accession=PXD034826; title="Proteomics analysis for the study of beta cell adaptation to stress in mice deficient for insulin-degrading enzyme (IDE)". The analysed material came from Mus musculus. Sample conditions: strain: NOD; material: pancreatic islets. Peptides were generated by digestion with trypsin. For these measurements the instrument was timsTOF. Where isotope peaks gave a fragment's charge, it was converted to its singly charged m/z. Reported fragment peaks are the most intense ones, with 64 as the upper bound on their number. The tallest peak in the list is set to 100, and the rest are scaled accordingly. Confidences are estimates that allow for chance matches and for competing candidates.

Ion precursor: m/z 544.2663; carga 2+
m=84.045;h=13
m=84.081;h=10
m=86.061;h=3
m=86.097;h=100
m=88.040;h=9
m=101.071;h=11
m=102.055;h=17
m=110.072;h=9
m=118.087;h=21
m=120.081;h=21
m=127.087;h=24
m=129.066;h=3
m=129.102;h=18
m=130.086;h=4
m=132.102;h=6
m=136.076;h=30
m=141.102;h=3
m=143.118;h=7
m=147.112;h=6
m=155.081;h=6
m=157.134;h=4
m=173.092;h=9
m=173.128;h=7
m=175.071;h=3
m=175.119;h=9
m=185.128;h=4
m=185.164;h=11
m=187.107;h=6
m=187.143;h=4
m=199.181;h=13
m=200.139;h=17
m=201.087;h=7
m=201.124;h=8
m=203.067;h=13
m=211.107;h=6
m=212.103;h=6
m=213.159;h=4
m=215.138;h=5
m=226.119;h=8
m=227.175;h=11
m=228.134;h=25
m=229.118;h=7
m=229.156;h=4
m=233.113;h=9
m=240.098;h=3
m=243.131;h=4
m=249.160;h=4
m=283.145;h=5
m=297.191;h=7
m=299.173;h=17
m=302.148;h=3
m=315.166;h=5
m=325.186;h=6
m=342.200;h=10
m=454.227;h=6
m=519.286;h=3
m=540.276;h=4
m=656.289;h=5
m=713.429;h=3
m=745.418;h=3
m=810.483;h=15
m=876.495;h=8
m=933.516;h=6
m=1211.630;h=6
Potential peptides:
1. NLSPGAVESDV - 70%
Measured neutral mass: 1086.518 Da
Labelled peaks: immonium E-H2O (84.045), immonium L/I (86.097), immonium D (88.040), immonium E (102.055), y1 (118.087), a2 (200.139), b2-NH3 (211.107), int. PGA (226.119), b2 (228.134), y2 (233.113), b3 (315.166), int. PGAV (325.186), int. PGAVE (454.227), b6 (540.276)